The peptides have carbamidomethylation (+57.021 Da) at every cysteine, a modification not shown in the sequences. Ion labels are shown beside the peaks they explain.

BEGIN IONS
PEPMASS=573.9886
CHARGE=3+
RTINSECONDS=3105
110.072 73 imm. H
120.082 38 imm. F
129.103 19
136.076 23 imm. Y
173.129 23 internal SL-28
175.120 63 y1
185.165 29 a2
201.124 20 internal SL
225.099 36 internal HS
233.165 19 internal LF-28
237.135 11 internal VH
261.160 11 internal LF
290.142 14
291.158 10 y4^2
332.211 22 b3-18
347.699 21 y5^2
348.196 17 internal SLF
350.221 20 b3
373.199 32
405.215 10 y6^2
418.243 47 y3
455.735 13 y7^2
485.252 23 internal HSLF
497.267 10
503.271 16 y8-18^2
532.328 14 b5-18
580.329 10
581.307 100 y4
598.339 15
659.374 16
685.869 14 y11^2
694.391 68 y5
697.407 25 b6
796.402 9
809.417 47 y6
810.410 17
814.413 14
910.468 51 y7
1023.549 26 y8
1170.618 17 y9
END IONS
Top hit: LVHSLFLTDLYKDR - 0.99
Molecular formula: C80H126N20O22
Theoretical neutral mass: 1718.9356 Da
Error: +4.9 ppm
Source protein: Septin-5 (SEPTIN5, Q99719)
Taxon: Homo sapiens
Neutral mass: 1718.944 Da

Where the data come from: This one is from Homo sapiens. Fragmentation was done with HCD.